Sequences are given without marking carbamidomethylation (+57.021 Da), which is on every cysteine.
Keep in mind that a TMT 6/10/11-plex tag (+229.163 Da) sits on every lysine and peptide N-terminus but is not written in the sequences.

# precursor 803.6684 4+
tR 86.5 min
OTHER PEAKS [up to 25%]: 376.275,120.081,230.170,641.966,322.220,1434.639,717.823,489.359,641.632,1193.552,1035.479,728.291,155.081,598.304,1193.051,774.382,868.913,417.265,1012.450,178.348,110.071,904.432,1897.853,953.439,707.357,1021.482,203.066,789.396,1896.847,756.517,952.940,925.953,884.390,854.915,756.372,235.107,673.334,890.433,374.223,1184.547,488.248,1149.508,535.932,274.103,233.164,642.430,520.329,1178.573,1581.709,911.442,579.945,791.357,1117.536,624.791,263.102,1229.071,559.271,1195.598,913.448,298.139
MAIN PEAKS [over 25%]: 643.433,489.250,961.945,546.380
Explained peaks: y1+ (376.275); y2+ (489.359); y3+ (546.380); y4+ (643.433); y4++ (322.220); y5+ (756.517); b2+ (374.223); b3+ (489.250); b5+ (673.334); b6+ (774.382); b7+ (911.442); b9+ (1195.598); b9++ (598.304); b13+++ (535.932); b14++ (868.913); b15++ (904.432); b16++ (961.945); b16+++ (641.632); b17++ (1035.479); b20++ (1193.051); b6-H2O+ (756.372); b8-H2O+ (1021.482); b9-NH3+ (1178.573); b16-H2O++ (952.940); b16-NH3++ (953.439); b20-NH3++ (1184.547); internal-PG (155.081); internal-SD (203.066); internal-DF-CO (235.107); internal-DF (263.102); internal-SDA (274.103); internal-PSTHQR (707.357); immonium H (110.071); immonium F (120.081); cleaved tag (230.170); b16+++ M+1 (641.966); b20++ M+1 (1193.552)
Peptide: GSDPSTHQRPPSEMADFLSDAIPGLK
ID confidence: 0.99
Modifications: only the fixed ones
Monoisotopic mass: 3210.6385 Da
Share of listed intensity explained: 84%
Neutral mass: 3210.644 Da

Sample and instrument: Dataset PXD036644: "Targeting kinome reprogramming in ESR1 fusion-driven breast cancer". Species listed for the study: Homo sapiens and Mus musculus. Sample details: material: patient-derived xenograft tumor; clinical group: ER-positive breast cancer; fraction: 04. Protease used: trypsin. Data were collected with HCD fragmentation on LTQ Orbitrap.